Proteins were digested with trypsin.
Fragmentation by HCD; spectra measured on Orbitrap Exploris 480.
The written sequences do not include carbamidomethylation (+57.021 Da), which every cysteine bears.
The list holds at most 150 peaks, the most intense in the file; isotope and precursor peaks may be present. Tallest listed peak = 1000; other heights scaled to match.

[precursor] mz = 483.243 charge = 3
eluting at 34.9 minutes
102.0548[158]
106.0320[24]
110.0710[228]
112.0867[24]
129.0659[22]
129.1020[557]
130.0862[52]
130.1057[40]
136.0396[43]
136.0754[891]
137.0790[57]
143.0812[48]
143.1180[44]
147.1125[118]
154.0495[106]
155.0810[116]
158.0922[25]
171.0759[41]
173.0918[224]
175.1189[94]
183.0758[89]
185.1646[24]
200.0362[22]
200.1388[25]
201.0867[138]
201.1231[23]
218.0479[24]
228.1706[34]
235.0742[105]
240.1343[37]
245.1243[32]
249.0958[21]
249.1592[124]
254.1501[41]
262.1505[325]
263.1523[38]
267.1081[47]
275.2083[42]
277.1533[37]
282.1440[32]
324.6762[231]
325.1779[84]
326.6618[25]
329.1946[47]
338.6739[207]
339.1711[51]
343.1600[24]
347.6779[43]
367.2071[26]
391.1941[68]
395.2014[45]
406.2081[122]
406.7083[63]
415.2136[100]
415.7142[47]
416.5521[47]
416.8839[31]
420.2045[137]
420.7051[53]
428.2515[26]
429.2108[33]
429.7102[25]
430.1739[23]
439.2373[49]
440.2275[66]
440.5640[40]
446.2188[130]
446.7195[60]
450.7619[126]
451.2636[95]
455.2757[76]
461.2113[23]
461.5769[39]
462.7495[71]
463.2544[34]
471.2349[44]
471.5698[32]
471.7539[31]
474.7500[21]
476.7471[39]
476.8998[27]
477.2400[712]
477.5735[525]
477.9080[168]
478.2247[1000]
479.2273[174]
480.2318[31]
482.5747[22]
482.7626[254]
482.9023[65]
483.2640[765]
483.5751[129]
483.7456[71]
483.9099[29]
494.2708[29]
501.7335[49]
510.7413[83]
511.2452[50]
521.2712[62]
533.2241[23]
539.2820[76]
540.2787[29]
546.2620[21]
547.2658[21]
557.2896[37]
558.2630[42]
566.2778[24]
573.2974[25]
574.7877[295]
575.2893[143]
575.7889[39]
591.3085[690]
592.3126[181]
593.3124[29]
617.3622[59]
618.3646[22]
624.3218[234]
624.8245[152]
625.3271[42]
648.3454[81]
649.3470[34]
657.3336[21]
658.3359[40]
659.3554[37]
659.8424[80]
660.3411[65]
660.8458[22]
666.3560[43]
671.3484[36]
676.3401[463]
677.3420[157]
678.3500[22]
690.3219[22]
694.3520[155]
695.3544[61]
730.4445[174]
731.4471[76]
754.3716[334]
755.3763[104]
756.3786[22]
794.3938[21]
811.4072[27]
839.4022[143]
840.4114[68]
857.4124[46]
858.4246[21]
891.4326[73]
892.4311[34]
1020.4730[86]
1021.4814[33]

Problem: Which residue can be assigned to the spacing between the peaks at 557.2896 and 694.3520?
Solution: A gap of 137.0624 fits histidine (H), residue mass 137.0589.

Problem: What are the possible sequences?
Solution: EAVKEHYISESR
Conf.: near certain, 99%
Next best: none in contention

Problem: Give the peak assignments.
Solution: 102.05 a1 | 110.07 imm. H | 112.09 imm. R-NH3 | 136.08 imm. Y | 137.08 imm. Y iso1 | 158.09 y1-NH3 | 173.09 a2 | 175.12 y1 | 183.08 b2-H2O | 201.09 b2 | 201.12 internal IS | 228.17 internal VK | 245.12 y2-NH3 | 249.10 internal EH-H2O | 249.16 internal YI-CO | 262.15 y2 | 263.15 y2 iso1 | 267.11 internal EH | 277.15 internal YI | 282.14 b3-H2O | 338.67 b6-H2O++ | 347.68 b6++ | 391.19 y3 | 395.20 internal KEH | 416.55 y10+++ | 416.88 y10+++ iso1 | 420.20 b7-H2O++ | 420.71 b7-H2O++ iso1 | 428.25 b4 | 429.21 b7++ | 429.71 b7++ iso1 | 430.17 internal EHY | 440.23 y11+++ | 440.56 y11+++ iso1 | 446.22 y7++ | 446.72 y7++ iso1 | 476.75 b8-H2O++ | 477.24 precursor-H2O+++ | 477.57 precursor-H2O+++ iso1 | 477.91 precursor-H2O+++ iso2 | 478.22 y4 | 479.23 y4 iso1 | 480.23 y4 iso2 | 494.27 internal VKEH | 501.73 y8-H2O++ | 510.74 y8++ | 511.25 y8++ iso1 | 539.28 b5-H2O | 557.29 b5 | 558.26 internal KEHY | 566.28 y9-NH3++ | 573.30 y5-H2O | 574.79 y9++ | 575.29 y9++ iso1 | 575.79 y9++ iso2 | 591.31 y5 | 592.31 y5 iso1 | 593.31 y5 iso2 | 624.32 y10++ | 624.82 y10++ iso1 | 625.33 y10++ iso2 | 659.84 y11++ | 660.34 y11++ iso1 | 660.85 y11++ iso2 | 666.36 a6 | 676.34 b6-H2O | 677.34 b6-H2O iso1 | 678.35 b6-H2O iso2 | 694.35 b6 | 695.35 b6 iso1 | 754.37 y6 | 755.38 y6 iso1 | 756.38 y6 iso2 | 839.40 b7-H2O | 840.41 b7-H2O iso1 | 857.41 b7 | 891.43 y7 | 892.43 y7 iso1 | 1020.47 y8 | 1021.48 y8 iso1